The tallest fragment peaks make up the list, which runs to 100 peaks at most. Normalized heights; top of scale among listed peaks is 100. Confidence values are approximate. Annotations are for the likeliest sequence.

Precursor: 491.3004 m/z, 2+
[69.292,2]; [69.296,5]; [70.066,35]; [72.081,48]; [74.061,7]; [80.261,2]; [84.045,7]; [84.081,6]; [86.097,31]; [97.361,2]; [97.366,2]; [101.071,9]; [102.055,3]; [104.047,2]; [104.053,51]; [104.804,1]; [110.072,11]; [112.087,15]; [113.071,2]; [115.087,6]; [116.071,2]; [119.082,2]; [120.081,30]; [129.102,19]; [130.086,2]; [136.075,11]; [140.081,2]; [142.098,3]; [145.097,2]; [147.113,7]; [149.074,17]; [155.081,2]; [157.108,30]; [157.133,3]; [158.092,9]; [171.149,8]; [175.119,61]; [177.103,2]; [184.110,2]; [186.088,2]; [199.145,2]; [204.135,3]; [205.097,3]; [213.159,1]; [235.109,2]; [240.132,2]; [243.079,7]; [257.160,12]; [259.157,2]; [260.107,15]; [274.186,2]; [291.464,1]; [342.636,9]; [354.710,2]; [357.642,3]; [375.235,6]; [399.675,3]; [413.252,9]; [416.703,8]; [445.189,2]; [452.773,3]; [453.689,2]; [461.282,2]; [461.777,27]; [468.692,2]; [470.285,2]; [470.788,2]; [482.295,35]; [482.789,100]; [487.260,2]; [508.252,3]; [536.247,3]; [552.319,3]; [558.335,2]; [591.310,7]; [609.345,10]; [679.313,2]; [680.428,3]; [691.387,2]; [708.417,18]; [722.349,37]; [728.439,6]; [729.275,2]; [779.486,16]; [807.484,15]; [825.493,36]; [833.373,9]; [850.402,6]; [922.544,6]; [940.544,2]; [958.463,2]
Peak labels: 175.119: y1 +R | 274.186: y2 +V | 558.335: y6 | 728.439: y8 +GL | 825.493: y9 +P | 413.252: y9++ | 552.319: b6 | 609.345: b7 +G | 708.417: b8 +V | 354.710: b8++ | 807.484: b9 +V | 157.108: y1-H2O | 158.092: y1-NH3 | 257.160: y2-NH3 | 691.387: b8-NH3 | 779.486: a9 | 482.295: precursor-H2O++ | 482.789: precursor-NH3++ | 155.081: internal PG | 171.149: internal VV-CO | 186.088: internal GAG | 199.145: internal VV | 70.066: immonium P | 72.081: immonium V | 86.097: immonium L/I | 112.087: immonium R-NH3
ID: RPGLGAGVVR
Est. probability: 99%
Close rivals: none in contention
Modifications: none
Calculated mass: 980.5879 Da
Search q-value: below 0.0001
Protein match: Phosphoribosylformylglycinamidine synthase subunit PurL (purL, A1B943)
Location: 429-438
Organism: Paracoccus denitrificans
Observed mass: 980.586 Da
Further peaks fit a co-eluting peptide: MQMTDTVR, 2+, precursor 491.23. Ions: 260.107: b2 | 375.235: y3 | 591.310: y5 | 722.349: y6 | 850.402: y7

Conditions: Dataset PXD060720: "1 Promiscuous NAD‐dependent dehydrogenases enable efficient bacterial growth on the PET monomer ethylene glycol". The biological material was derived from Paracoccus denitrificans SD1. Sample details: material: cells. The digestion used trypsin. Setup: Orbitrap Exploris 480, HCD.